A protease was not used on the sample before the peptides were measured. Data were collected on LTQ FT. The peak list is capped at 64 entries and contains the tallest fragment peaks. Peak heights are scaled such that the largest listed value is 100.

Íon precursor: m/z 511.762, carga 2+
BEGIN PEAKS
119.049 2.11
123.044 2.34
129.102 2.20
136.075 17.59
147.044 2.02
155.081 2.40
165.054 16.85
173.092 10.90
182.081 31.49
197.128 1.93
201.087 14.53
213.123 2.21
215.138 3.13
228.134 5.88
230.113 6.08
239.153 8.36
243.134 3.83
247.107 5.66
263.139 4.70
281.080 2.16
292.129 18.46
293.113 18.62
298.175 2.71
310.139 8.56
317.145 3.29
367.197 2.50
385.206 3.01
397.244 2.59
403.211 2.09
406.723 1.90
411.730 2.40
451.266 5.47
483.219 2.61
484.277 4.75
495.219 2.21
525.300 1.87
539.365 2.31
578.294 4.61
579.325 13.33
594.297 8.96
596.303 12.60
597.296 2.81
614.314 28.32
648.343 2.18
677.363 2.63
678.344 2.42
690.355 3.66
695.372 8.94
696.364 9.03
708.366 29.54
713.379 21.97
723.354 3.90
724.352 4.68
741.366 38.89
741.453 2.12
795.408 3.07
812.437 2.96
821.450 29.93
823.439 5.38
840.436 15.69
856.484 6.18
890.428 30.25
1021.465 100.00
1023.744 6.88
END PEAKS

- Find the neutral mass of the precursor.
  By the relation M = (m/z − 1.00728) × 2, M is 1021.509 Da.

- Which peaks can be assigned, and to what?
  y1 182.08
y2 310.14
b2 230.11
b3 317.15
b6 614.31
b7 713.38
y2-H2O 292.13
y2-NH3 293.11
b5-H2O 483.22
b6-H2O 596.30
b7-H2O 695.37
int PSL 298.18
int SPSL 385.21
int PSLV 397.24
int PSLVQ 525.30
imm Y 136.08

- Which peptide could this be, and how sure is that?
  TQSPSLVQY (almost certain, 99%)

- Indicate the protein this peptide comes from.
  Ubiquitin-associated protein 2-like (UBAP2L, Q14157), residues 396 to 404.